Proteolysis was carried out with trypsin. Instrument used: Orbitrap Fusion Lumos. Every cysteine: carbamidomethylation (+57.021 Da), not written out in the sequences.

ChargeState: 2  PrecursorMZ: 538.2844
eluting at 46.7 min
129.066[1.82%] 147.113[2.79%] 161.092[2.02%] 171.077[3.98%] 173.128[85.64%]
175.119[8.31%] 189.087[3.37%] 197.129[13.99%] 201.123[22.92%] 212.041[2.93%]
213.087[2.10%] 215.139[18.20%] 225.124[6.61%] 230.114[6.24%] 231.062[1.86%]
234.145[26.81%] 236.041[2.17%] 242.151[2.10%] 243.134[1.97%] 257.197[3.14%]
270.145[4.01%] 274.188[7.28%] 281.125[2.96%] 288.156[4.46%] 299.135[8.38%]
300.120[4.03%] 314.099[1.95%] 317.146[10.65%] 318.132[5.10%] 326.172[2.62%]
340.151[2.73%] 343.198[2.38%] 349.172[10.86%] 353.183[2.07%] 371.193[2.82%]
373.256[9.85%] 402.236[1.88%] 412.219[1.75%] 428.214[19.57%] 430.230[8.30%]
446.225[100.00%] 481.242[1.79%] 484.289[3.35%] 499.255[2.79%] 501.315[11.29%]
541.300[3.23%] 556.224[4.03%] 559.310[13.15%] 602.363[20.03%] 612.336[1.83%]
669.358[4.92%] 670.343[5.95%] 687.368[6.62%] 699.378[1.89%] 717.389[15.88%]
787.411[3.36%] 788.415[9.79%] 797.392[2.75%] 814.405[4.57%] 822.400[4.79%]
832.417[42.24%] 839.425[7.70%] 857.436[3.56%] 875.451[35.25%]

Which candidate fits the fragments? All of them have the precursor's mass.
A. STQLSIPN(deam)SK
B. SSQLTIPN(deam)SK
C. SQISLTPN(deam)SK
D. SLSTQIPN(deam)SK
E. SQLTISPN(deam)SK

(D)
Matched b and y ions: 8 for A, 5 for B, 4 for C, 10 for D and 5 for E.

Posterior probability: 0.99
Peak identities:
147.113 y1
161.092 int. ST-CO
171.077 int. ST-H2O
173.128 a2
189.087 int. ST
201.123 b2
213.087 int. PN(deam)
230.114 int. TQ
234.145 y2
242.151 int. QI
270.145 b3-H2O
288.156 b3
299.135 int. STQ-H2O
300.120 int. PN(deam)S
317.146 int. STQ
326.172 int. IPN(deam)
343.198 int. TQI
349.172 y3
371.193 b4-H2O
428.214 y4-H2O
430.230 int. LSTQ
446.225 y4
499.255 b5-H2O
541.300 y5-H2O
559.310 y5
612.336 b6-H2O
669.358 y6-H2O
670.343 y6-NH3
687.368 y6
788.415 y7
857.436 y8-H2O
875.451 y8